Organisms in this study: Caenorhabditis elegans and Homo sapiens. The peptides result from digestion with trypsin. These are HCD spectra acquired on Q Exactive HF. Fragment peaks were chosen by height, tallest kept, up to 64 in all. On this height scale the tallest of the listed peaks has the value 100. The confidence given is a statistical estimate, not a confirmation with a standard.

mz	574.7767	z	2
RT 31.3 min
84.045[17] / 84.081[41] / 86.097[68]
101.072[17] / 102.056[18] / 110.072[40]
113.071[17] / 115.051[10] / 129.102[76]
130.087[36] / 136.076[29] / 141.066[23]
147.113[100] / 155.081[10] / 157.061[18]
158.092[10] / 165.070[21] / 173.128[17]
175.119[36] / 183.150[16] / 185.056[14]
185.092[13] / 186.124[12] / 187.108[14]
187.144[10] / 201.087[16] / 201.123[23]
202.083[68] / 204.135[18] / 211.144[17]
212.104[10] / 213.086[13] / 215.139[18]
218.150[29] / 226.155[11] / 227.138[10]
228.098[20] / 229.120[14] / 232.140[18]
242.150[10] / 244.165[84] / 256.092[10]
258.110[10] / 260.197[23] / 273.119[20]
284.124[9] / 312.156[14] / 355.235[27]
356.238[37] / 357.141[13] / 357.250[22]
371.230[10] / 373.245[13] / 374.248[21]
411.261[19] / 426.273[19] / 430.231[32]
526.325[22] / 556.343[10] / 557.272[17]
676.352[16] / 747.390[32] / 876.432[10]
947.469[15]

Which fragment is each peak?
y1 at 147.113, y2 at 260.197, y6 at 676.352, y7 at 747.390, y8 at 876.432, y9 at 947.469, b2 at 202.083, b3 at 273.119, y1-H2O at 129.102, y1-NH3 at 130.087, y3-H2O at 371.230, b2-NH3 at 185.056, b3-NH3 at 256.092, immonium E-H2O at 84.045, immonium K-NH3 at 84.081, immonium L/I at 86.097, immonium E at 102.056

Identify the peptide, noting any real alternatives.
1. SNAEASAEELK (prob. 99%)

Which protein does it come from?
Heat shock 70 kDa protein C (hsp-3, P27420, Caenorhabditis elegans), residues 612 to 622.

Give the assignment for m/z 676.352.
The signal at m/z 676.352 corresponds to y6, namely the last 6 residues (SAEELK), charge 1+.